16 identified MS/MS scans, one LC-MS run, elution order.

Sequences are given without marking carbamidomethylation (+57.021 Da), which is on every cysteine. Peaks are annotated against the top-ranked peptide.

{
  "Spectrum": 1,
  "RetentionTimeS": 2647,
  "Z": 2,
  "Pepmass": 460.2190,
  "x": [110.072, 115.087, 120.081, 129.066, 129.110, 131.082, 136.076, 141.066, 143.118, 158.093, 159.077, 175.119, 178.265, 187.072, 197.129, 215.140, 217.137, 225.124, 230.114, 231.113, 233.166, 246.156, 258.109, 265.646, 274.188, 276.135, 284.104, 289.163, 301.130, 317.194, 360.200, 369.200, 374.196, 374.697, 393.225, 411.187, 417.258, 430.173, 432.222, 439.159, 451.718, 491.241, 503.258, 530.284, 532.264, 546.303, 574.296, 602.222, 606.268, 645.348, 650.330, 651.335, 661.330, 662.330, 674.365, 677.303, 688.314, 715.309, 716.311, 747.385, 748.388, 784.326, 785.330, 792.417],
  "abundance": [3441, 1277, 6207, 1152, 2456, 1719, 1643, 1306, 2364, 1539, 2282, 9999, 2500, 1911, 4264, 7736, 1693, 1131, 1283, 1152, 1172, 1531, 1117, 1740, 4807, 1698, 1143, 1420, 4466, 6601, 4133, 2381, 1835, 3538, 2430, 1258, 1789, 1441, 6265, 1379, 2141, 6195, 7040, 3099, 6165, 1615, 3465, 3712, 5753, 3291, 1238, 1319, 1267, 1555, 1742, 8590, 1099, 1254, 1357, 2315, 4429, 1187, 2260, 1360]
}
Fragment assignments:
  175.12 y1
  289.16 y2
  360.20 y3
  491.24 y4
  606.27 y5
  677.30 y6
  158.09 y1-NH3
  225.12 b2-H2O
  411.19 b4-H2O
  215.14 a2
Suggested sequence: EIADMANR
Probability correct: 99%

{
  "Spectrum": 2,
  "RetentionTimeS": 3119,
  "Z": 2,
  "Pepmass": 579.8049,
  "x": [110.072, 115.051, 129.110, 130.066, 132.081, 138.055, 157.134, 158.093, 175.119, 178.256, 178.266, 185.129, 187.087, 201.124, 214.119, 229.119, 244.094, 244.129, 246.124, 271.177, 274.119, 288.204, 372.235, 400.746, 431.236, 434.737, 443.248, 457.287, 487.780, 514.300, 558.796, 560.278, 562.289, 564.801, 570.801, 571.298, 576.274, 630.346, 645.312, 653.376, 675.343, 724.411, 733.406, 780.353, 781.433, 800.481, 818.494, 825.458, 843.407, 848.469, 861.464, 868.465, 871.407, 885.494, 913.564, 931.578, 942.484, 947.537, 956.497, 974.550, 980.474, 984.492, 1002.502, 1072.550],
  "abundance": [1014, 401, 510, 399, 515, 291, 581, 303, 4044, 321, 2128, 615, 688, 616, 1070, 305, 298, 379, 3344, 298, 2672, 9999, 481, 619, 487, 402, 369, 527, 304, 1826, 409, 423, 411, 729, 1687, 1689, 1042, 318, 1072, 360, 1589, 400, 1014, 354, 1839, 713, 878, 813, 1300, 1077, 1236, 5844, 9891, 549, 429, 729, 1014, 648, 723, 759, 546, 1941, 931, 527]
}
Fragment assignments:
  175.12 y1
  288.20 y2
  514.30 y4
  885.49 y8
  443.25 y8^2+
  274.12 b2
  645.31 b6
  871.41 b8
  984.49 b9
  158.09 y1-NH3
  271.18 y2-NH3
  653.38 y5-NH3
  724.41 y6-NH3
  781.43 y7-NH3
  868.47 y8-NH3
  434.74 y8-NH3^2+
  246.12 a2
  956.50 a9
  570.80 precursor-H2O^2+
  571.30 precursor-NH3^2+
Suggested sequence: SWSGARPELR
Probability correct: 90%

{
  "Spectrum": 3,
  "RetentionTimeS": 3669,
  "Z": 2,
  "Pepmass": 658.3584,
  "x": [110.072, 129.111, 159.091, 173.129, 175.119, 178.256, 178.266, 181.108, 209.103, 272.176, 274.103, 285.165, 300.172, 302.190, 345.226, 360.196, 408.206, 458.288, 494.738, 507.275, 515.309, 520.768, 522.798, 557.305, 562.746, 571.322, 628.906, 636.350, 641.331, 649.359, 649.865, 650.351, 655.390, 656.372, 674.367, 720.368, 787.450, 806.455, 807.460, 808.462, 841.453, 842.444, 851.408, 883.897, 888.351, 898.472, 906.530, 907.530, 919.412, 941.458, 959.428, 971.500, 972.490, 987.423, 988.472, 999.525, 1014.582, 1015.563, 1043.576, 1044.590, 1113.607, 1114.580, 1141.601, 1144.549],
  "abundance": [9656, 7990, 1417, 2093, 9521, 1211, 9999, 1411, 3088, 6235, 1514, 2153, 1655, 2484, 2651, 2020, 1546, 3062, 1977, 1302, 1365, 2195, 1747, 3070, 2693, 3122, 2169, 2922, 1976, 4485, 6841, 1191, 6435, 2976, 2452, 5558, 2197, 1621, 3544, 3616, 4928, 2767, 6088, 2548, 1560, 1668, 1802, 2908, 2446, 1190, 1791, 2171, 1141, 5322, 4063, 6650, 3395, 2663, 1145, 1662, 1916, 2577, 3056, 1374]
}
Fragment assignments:
  175.12 y1
  345.23 y3
  571.32 y5
  300.17 b2
  971.50 b8
  1141.60 b10
  898.47 y8-NH3
  999.53 y9-NH3
  272.18 a2
  1113.61 a10
  649.36 precursor-H2O^2+
  159.09 imm W
  649.87 precursor-H2O^2+ isotope
Suggested sequence: WITTSRPEVAR
Probability correct: 98%

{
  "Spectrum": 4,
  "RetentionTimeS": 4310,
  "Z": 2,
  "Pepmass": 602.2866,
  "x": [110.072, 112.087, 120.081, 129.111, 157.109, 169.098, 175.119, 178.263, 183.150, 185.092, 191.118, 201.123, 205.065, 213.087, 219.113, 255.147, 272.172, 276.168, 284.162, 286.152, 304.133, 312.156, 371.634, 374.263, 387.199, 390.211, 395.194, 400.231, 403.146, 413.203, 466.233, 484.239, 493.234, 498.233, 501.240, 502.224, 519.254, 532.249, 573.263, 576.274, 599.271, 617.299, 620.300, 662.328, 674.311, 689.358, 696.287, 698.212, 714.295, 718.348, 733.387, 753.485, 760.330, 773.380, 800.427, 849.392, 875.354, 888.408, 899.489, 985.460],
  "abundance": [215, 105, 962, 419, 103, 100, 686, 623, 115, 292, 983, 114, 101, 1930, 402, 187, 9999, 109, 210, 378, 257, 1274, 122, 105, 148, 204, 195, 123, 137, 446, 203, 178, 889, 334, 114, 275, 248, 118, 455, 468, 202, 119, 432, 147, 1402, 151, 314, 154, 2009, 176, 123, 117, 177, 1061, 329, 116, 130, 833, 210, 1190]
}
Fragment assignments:
  175.12 y1
  272.17 y2
  387.20 y3
  502.22 y4
  573.26 y5
  674.31 y6
  773.38 y7
  888.41 y8
  985.46 y9
  493.23 y9^2+
  219.11 b2
  157.11 y1-H2O
  255.15 y2-NH3
  191.12 a2
  169.10 internal AP
  185.09 internal PD-CO
  201.12 internal VT
  213.09 internal PD
  312.16 internal PDV
  403.15 internal TADD
  413.20 internal PDVT
  484.24 internal PDVTA
  599.27 internal PDVTAD
  112.09 imm R-NH3
  120.08 imm F
Suggested sequence: FAPDVTADDPR
Probability correct: 99%

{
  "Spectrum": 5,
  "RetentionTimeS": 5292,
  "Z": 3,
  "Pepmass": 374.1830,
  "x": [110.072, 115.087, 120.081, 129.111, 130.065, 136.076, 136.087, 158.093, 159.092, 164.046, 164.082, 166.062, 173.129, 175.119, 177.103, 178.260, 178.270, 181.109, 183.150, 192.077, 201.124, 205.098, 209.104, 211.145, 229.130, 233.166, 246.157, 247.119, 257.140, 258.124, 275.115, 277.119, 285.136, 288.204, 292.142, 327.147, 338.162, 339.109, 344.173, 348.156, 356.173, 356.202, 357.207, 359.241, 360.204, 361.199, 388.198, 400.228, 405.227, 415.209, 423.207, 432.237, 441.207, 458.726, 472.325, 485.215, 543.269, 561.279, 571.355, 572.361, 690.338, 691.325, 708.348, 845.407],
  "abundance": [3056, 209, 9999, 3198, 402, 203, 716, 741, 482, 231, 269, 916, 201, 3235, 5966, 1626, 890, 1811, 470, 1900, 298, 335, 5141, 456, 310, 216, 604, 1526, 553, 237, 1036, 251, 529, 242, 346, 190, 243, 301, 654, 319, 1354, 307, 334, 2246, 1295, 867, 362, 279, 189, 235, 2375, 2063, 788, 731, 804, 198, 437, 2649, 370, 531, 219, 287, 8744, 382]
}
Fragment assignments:
  175.12 y1
  361.20 y2
  432.24 y3
  561.28 y4
  708.35 y5
  845.41 y6
  423.21 y6^2+
  458.73 y7^2+
  205.10 b2
  158.09 y1-NH3
  344.17 y2-NH3
  415.21 y3-NH3
  543.27 y4-H2O
  690.34 y5-H2O
  691.33 y5-NH3
  258.12 b3-H2O
  177.10 a2
  181.11 internal AH-CO
  209.10 internal AH
  257.14 internal HF-CO
  277.12 internal FE
  285.14 internal HF
  348.16 internal FEA
  356.17 internal FAH
  485.22 internal AHFE
  110.07 imm H
  120.08 imm F
  159.09 imm W
Suggested sequence: GFAHFEAWR
Probability correct: 99%

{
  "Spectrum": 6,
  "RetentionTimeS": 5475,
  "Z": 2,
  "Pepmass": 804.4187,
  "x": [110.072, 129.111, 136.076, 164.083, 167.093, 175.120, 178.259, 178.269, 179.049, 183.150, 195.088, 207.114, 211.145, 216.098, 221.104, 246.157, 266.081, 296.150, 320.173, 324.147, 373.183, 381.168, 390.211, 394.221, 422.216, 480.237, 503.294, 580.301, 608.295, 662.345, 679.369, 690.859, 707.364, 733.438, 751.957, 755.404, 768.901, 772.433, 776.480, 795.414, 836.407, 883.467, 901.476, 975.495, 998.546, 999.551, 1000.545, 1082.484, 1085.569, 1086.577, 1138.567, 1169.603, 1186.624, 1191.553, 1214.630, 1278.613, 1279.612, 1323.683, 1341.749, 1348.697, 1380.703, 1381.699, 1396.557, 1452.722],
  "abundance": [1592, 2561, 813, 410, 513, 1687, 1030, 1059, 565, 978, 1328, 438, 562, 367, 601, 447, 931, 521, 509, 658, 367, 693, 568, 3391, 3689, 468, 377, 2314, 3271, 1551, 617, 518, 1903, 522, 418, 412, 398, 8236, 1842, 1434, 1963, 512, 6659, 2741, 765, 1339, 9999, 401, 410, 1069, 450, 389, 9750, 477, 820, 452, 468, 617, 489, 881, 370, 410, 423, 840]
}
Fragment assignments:
  175.12 y1
  390.21 y4
  503.29 y5
  772.43 y8
  901.48 y9
  1000.55 y10
  1186.62 y11
  1323.68 y12
  662.35 y12^2+
  1380.70 y13
  690.86 y13^2+
  768.90 y15^2+
  422.22 b5
  608.30 b6
  707.36 b7
  836.41 b8
  373.18 y4-NH3
  755.40 y8-NH3
  883.47 y9-H2O
  1169.60 y11-NH3
  394.22 a5
  580.30 a6
  679.37 a7
  795.41 precursor-H2O^2+
  167.09 internal GH-CO
  195.09 internal GH
  216.10 internal TGG
  296.15 internal HW-CO
  324.15 internal HW
  381.17 internal GHW
  480.24 internal VGHW
  110.07 imm H
  1381.70 y13 isotope
Suggested sequence: AGVGHWVEPATITGGR
Probability correct: 99%

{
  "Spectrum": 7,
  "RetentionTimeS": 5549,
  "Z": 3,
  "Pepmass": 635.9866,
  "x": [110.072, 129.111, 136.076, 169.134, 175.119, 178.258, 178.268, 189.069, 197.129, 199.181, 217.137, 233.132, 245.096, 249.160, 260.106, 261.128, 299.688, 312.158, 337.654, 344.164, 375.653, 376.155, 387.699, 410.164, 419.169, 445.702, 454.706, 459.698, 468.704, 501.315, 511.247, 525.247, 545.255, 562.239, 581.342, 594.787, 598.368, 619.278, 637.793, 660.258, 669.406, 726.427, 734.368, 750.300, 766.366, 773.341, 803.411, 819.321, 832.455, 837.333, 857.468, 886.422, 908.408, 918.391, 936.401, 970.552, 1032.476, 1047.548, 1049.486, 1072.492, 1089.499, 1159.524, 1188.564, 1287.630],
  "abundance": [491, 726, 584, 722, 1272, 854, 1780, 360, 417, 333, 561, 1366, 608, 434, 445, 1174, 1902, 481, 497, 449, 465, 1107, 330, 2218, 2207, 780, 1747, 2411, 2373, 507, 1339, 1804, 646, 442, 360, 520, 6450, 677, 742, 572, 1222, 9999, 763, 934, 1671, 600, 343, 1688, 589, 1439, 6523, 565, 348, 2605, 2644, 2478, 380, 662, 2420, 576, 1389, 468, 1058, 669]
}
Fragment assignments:
  175.12 y1
  501.32 y4
  598.37 y5
  299.69 y5^2+
  669.41 y6
  726.43 y7
  857.47 y8
  970.55 y9
  562.24 b5
  750.30 b7
  375.65 b7^2+
  837.33 b8
  419.17 b8^2+
  936.40 b9
  468.70 b9^2+
  1049.49 b10
  525.25 b10^2+
  619.28 b12^2+
  581.34 y5-NH3
  819.32 b8-H2O
  410.16 b8-H2O^2+
  918.39 b9-H2O
  459.70 b9-H2O^2+
  908.41 a9
  189.07 internal GM
  260.11 internal MGA
  110.07 imm H
Suggested sequence: ASHEHGMSVLMGAPNIVR
Probability correct: 99%
Probably co-isolated: M(ox)LDPM(ox)VVGEEHYEVAR/3 at m/z 636.30, with b2 261.13, b3 376.16, y8 1032.48, y9 1089.50, y10 1188.56, y11 1287.63

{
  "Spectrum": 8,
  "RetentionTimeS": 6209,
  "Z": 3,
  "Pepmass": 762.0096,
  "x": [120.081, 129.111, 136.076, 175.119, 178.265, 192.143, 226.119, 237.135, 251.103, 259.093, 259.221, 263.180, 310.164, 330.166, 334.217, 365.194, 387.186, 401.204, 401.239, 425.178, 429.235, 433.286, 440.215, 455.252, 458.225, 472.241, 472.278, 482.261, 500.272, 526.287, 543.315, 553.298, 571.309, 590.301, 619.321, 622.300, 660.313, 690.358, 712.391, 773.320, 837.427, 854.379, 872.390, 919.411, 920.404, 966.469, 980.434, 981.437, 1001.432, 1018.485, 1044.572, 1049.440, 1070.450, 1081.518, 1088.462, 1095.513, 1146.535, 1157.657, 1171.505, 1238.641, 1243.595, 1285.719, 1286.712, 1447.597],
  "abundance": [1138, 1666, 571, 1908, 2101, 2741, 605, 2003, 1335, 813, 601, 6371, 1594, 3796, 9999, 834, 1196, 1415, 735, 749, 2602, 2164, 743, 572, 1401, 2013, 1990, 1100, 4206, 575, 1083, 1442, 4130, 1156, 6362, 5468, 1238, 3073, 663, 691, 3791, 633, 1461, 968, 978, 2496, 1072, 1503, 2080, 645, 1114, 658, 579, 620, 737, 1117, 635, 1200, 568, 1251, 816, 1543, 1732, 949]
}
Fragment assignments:
  175.12 y1
  226.12 y3^2+
  619.32 y5
  310.16 y5^2+
  690.36 y6
  837.43 y7
  966.47 y8
  1095.51 y9
  773.32 b8
  872.39 b9
  1001.43 b10
  1088.46 b11
  1447.60 b14
  854.38 b9-H2O
  1070.45 b11-H2O
  1171.51 b12-H2O
  330.17 internal ETV
  387.19 internal GETV
  425.18 internal HGET
  120.08 imm F
  136.08 imm Y
Suggested sequence: AYGGHGETVESTEEFAPAFER
Probability correct: 99%

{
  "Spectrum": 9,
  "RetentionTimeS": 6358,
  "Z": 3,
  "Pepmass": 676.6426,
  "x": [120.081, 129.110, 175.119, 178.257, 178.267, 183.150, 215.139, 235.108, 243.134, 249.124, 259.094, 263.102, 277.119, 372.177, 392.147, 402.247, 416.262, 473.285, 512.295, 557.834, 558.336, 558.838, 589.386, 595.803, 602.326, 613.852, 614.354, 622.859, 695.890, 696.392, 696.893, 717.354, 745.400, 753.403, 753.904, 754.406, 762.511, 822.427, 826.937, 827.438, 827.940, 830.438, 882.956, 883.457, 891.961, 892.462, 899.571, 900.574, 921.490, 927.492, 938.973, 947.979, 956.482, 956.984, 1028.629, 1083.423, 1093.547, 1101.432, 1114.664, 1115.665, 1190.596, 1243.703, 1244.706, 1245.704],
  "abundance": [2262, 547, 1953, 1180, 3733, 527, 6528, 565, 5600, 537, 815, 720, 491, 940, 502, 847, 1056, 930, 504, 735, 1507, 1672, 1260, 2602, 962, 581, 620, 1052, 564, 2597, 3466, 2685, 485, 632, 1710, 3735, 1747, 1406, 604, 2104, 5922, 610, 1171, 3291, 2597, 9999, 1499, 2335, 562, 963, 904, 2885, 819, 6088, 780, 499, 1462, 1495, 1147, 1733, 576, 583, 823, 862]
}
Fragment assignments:
  175.12 y1
  402.25 y4
  473.29 y5
  602.33 y6
  717.35 y7
  830.44 y8
  927.49 y9
  249.12 b2
  1101.43 b10
  1083.42 b10-H2O
  120.08 imm F
Suggested sequence: FTEGHGPEMDPIDEAGIGR
Probability correct: 90%

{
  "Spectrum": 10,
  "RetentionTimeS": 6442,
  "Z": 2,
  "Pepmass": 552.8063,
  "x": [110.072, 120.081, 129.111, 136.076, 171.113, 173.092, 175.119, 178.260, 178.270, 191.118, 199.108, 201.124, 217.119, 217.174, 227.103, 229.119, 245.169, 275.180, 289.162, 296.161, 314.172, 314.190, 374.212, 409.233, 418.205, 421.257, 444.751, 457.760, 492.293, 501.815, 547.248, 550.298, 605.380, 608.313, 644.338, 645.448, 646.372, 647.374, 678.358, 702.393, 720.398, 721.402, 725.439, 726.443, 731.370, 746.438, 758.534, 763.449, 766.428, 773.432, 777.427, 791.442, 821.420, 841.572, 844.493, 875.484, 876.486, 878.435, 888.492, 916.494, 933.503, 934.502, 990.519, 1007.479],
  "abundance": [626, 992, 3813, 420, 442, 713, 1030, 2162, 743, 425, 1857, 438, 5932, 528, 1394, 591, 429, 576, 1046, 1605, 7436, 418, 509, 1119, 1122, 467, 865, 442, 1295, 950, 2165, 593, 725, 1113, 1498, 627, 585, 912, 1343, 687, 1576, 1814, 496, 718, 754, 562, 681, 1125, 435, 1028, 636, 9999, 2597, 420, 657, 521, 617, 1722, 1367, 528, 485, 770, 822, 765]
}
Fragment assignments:
  217.12 y2
  314.17 y3
  821.42 y8
  934.50 y9
  171.11 b2
  421.26 b4
  492.29 b5
  605.38 b6
  791.44 b8
  888.49 b9
  444.75 b9^2+
  199.11 y2-H2O
  296.16 y3-H2O
  916.49 y9-H2O
  702.39 b7-H2O
  773.43 b8-H2O
  763.45 a8
  201.12 internal LD-CO
  229.12 internal LD
  110.07 imm H
Suggested sequence: GILHALDAPPT
Probability correct: 99%

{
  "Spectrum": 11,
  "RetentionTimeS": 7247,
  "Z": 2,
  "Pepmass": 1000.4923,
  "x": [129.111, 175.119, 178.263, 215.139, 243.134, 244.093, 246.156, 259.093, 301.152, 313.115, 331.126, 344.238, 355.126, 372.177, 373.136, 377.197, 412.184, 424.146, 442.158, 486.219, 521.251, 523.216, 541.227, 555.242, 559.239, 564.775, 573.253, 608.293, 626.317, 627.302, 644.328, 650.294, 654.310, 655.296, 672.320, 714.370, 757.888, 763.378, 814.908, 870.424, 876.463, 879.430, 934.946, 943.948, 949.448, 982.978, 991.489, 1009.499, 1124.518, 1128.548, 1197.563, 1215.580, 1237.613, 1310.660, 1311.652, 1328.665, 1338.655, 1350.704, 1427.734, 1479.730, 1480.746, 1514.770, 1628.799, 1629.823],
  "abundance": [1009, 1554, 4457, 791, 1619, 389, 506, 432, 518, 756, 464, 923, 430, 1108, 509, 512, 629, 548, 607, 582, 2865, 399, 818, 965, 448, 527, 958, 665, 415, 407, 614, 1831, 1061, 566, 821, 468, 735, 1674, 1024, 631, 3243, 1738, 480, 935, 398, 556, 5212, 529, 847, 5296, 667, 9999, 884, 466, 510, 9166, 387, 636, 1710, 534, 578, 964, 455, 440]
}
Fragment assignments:
  175.12 y1
  246.16 y2
  377.20 y3
  521.25 y5
  650.29 y6
  763.38 y7
  876.46 y8
  991.49 y9
  1128.55 y10
  564.78 y10^2+
  1215.58 y11
  608.29 y11^2+
  1328.67 y12
  1427.73 y13
  714.37 y13^2+
  1514.77 y14
  757.89 y14^2+
  1628.80 y15
  814.91 y15^2+
  879.43 y16^2+
  943.95 y17^2+
  243.13 b2
  372.18 b3
  486.22 b4
  573.25 b5
  672.32 b6
  1009.50 b9
  1124.52 b10
  1237.61 b11
  1350.70 b12
  1479.73 b13
  1197.56 y11-H2O
  1310.66 y12-H2O
  870.42 y16-H2O^2+
  934.95 y17-H2O^2+
  555.24 b5-H2O
  654.31 b6-H2O
  655.30 b6-NH3
  215.14 a2
  644.33 a6
  244.09 internal EN
  259.09 internal EE
  301.15 internal NSV
  313.12 internal ENS-H2O
  331.13 internal ENS
  355.13 internal EEN-H2O
  373.14 internal EEN
  1311.65 y12-H2O isotope
Suggested sequence: IEENSVLSHDLLEGSMAR
Probability correct: 99%

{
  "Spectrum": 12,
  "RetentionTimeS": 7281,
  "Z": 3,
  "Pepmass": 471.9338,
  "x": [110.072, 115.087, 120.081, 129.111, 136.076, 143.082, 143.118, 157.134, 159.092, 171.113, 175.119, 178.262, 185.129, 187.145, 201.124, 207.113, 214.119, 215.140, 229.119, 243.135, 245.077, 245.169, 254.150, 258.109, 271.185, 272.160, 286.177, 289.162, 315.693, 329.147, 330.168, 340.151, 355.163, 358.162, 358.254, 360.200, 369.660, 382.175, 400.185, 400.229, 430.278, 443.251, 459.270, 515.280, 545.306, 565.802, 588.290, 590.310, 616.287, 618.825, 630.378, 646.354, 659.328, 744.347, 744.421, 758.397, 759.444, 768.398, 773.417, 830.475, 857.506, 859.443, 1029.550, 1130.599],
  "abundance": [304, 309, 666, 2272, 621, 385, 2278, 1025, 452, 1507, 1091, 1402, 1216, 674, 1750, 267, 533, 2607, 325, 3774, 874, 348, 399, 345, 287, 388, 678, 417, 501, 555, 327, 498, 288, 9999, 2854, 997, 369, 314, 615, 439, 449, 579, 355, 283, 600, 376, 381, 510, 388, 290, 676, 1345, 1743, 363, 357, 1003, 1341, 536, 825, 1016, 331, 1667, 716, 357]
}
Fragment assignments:
  175.12 y1
  588.29 y4
  659.33 y5
  330.17 y5^2+
  758.40 y6
  859.44 y7
  1029.55 y9
  515.28 y9^2+
  1130.60 y10
  565.80 y10^2+
  171.11 b2
  143.12 a2
  254.15 internal LTG-H2O
  272.16 internal LTG
  286.18 internal ALT
  110.07 imm H
  120.08 imm F
Suggested sequence: VALTGLTVAEHFR
Probability correct: 99%

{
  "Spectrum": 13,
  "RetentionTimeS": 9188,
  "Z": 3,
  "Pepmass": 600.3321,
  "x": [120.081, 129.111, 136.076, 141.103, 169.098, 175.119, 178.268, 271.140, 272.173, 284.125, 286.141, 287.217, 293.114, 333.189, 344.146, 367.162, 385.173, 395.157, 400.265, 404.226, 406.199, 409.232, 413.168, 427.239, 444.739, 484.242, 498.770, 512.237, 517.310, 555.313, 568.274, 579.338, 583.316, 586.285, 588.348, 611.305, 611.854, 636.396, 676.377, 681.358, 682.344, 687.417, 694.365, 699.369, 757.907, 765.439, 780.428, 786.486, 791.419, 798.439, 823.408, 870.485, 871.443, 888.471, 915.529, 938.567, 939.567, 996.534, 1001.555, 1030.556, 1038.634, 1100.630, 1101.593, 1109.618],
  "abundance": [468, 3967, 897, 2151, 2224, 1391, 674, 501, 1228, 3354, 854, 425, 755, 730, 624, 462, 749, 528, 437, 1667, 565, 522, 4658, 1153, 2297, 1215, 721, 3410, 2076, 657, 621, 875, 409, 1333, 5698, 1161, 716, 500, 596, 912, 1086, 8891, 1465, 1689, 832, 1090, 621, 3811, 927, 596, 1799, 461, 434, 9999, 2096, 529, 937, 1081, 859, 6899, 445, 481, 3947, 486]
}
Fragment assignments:
  175.12 y1
  791.42 y6
  888.47 y7
  444.74 y7^2+
  1001.56 y8
  1100.63 y9
  271.14 b3
  586.29 b6
  699.37 b7
  798.44 b8
  871.44 y7-NH3
  568.27 b6-H2O
  681.36 b7-H2O
  682.34 b7-NH3
  780.43 b8-H2O
  120.08 imm F
Suggested sequence: QAADTVIVIPNQNLFR
Probability correct: 90%

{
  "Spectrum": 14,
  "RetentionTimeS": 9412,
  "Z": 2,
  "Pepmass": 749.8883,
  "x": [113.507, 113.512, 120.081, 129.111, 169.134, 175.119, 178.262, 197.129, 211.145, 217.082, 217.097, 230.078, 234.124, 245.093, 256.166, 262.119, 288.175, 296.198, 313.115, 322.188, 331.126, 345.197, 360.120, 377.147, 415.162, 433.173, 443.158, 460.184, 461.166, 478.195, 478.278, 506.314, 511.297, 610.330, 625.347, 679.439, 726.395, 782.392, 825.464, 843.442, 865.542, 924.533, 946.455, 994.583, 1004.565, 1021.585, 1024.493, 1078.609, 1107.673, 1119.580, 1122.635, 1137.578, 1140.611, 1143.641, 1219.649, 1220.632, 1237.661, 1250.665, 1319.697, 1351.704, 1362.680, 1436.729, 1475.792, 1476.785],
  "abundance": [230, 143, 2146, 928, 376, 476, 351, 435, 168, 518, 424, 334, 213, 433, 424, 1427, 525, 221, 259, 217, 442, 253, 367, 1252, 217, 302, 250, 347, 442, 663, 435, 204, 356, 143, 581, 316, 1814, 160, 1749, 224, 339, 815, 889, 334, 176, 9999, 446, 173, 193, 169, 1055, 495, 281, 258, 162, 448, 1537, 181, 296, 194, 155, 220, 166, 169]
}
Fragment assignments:
  175.12 y1
  322.19 y2
  478.28 y4
  625.35 y5
  726.40 y6
  825.46 y7
  924.53 y8
  1021.59 y9
  511.30 y9^2+
  1122.64 y10
  1237.66 y11
  1351.70 y12
  262.12 b2
  377.15 b3
  478.20 b4
  1004.57 y9-NH3
  1219.65 y11-H2O
  1220.63 y11-NH3
  610.33 y11-H2O^2+
  245.09 b2-NH3
  360.12 b3-NH3
  460.18 b4-H2O
  461.17 b4-NH3
  234.12 a2
  169.13 internal PV-CO
  197.13 internal PV
  217.08 internal DT
  230.08 internal ND
  296.20 internal PVV
  313.12 internal NDT-H2O
  331.13 internal NDT
  120.08 imm F
Suggested sequence: FNDTPVVTFGVFR
Probability correct: 99%

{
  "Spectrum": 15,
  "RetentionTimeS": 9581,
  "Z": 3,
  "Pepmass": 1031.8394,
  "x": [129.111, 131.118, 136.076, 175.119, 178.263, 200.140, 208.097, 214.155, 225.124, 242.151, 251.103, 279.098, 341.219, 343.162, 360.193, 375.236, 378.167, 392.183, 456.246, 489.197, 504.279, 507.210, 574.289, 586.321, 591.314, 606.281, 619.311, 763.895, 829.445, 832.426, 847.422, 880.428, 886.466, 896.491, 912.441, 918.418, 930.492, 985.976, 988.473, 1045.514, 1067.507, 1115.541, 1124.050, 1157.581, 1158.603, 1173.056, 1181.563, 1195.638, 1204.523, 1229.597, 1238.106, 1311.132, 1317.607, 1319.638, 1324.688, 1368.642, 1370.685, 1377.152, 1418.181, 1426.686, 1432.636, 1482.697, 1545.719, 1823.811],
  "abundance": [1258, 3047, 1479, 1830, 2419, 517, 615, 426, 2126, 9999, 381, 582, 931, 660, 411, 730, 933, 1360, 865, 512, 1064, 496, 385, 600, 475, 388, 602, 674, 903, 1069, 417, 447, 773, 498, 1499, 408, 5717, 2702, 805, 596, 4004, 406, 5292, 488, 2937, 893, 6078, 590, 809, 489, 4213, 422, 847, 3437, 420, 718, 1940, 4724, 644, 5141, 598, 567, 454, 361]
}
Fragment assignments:
  175.12 y1
  375.24 y3
  504.28 y4
  829.45 y7
  930.49 y8
  1045.51 y9
  1158.60 y10
  1370.69 y12
  763.90 y13^2+
  832.43 y14^2+
  912.44 y15^2+
  985.98 y16^2+
  1067.51 y17^2+
  1124.05 y18^2+
  1238.11 y20^2+
  1319.64 y21^2+
  1377.15 y22^2+
  1426.69 y23^2+
  242.15 b2
  341.22 b3
  456.25 b4
  619.31 b5
  847.42 b7
  1181.56 b19^2+
  1115.54 y18-NH3^2+
  1229.60 y20-NH3^2+
  1311.13 y21-NH3^2+
  1368.64 y22-NH3^2+
  1418.18 y23-NH3^2+
  225.12 b2-NH3
  1173.06 b19-NH3^2+
  214.16 a2
  591.31 a5
  251.10 internal DY-CO
  279.10 internal DY
  343.16 internal QVD
  378.17 internal VDY
  392.18 internal DYL
  507.21 internal DYLD
  136.08 imm Y
Suggested sequence: LQVDYLDLYFCHRPDIDTPVEETVR
Probability correct: 99%

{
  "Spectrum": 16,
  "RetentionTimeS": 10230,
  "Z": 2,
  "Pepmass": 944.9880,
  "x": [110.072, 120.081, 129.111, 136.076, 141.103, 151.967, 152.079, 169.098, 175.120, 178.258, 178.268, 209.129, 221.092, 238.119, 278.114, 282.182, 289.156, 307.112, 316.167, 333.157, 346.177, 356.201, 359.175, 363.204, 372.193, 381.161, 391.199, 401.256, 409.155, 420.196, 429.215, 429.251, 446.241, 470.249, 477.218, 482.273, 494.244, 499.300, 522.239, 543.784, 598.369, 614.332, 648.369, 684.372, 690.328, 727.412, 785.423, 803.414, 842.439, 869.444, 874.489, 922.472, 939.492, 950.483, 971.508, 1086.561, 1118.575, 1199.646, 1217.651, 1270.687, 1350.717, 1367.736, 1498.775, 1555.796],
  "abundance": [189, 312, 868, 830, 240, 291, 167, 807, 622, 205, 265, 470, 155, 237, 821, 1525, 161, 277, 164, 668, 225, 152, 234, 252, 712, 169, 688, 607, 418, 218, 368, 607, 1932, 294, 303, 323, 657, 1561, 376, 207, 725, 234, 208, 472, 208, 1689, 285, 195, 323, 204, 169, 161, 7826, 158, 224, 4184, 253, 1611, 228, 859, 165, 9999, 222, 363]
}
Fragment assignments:
  175.12 y1
  499.30 y5
  598.37 y6
  727.41 y7
  842.44 y8
  939.49 y9
  470.25 y9^2+
  1086.56 y10
  543.78 y10^2+
  1199.65 y11
  1270.69 y12
  1367.74 y13
  684.37 y13^2+
  1498.78 y14
  1555.80 y15
  391.20 b4
  522.24 b5
  690.33 b7
  803.41 b8
  950.48 b9
  482.27 y5-NH3
  922.47 y9-NH3
  1350.72 y13-NH3
  316.17 b3-H2O
  363.20 a4
  494.24 a5
  141.10 internal PA-CO
  169.10 internal PA
  221.09 internal GY
  278.11 internal GYG
  282.18 internal PAL
  409.16 internal GYGM
  429.25 internal PALF
  120.08 imm F
  136.08 imm Y
Suggested sequence: LGYGMPALFPDEVPGGLR
Probability correct: 99%

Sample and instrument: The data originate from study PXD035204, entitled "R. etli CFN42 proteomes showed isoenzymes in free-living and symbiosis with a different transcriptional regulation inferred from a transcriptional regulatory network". The sample under study is from Rhizobium etli CFN 42. Cells lysed in urea/CHAPS, reduced, alkylated with IAA, ethanol-precipitated, lysines chemically acetylated, trypsin-digested, SDC removed; nano-LC-MS/MS on Orbitrap, MaxQuant label-free identification. Recorded for this sample: strain: CFN42; material: free-living cells; setting: free-living culture; time: 6 h growth; medium: minimal medium with ammonium chloride and succinate. The digest was prepared with trypsin. Mass spectrometer LTQ, fragmentation HCD.